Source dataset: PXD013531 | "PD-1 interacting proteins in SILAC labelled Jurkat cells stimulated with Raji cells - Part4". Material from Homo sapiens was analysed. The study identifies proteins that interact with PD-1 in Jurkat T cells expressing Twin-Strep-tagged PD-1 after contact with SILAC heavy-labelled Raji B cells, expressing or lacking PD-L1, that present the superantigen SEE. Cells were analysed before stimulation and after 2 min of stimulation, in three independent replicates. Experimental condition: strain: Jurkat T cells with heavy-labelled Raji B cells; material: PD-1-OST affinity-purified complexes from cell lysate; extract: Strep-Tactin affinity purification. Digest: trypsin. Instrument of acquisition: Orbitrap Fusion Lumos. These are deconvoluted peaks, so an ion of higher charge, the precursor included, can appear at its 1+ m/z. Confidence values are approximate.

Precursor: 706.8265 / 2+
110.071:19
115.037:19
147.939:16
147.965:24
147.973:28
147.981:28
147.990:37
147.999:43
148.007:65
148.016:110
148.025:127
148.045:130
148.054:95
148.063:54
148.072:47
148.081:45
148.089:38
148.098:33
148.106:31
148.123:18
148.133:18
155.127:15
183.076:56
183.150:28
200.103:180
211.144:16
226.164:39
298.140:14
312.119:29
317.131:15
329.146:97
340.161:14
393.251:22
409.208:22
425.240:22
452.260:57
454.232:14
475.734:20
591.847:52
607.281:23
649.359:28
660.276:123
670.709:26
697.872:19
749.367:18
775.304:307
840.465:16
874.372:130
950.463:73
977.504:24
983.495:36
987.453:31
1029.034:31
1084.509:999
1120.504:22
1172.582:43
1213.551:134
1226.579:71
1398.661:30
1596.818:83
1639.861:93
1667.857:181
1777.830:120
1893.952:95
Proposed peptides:
1) AQEPLVDGC[+57.0215]SGGGR[+10.0083] (90%)
Modified residues: carbamidomethylation on C9 and a heavy SILAC label on R14
Theoretical neutral mass: 1411.6389 Da
Mass error: -0.4 ppm
Matched intensity: 48%
Cleavages seen: 6 of 13
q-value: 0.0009
Protein: Endoplasmic reticulum metallopeptidase 1 (ERMP1, Q7Z2K6)
Location: 35-48
Neutral mass: 1411.638 Da
Order not shown by the fragments: A1-Q2, G8-R14
Fragment annotation: b2-NH3 = 183.076; int PL-CO = 183.150; b2 = 200.103; int PL = 211.144; b3-NH3 = 312.119; b3 = 329.146; int PLVD = 425.240; y12 2+ = 607.281; y7 = 660.276; y8 = 775.304; y9 = 874.372; y10 = 987.453; y11 = 1084.509; y12 = 1213.551